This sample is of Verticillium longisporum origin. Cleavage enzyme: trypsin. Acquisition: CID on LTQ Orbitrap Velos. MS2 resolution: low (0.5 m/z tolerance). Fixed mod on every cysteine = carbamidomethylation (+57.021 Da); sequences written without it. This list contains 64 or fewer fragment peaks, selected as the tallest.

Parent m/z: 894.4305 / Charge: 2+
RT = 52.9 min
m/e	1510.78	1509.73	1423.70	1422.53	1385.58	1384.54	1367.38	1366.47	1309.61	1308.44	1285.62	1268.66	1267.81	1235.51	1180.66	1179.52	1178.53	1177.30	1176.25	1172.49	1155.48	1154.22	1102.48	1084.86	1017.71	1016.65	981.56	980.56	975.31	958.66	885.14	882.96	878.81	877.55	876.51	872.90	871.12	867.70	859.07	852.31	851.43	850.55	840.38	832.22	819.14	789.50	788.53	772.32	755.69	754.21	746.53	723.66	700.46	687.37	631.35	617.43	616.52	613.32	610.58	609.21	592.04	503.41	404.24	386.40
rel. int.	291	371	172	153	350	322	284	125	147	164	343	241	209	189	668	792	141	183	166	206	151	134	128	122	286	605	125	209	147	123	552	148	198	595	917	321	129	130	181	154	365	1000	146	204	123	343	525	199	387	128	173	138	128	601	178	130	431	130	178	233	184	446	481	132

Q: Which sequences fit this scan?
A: FMSNEYDLTALVEAGK
Match confidence: confident

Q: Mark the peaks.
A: y4 at 404.24 | y5 at 503.41 | y6 at 616.52 | y7 at 687.37 | y8 at 788.53 | y10 at 1016.65 | y11 at 1179.52 | y13 at 1422.53 | y14 at 1509.73 | y14^2 at 755.69 | b5 at 609.21 | b6 at 772.32 | b10 at 1172.49 | b11 at 1285.62 | b12 at 1384.54 | b5-NH3 at 592.04 | b6-H2O at 754.21 | b10-NH3 at 1155.48 | b11-NH3 at 1268.66 | parent-H2O^2 at 885.14 | y6+i at 617.43 | y8+i at 789.50 | y10+i at 1017.71 | y11+i at 1180.66 | b12+i at 1385.58 | y14+i at 1510.78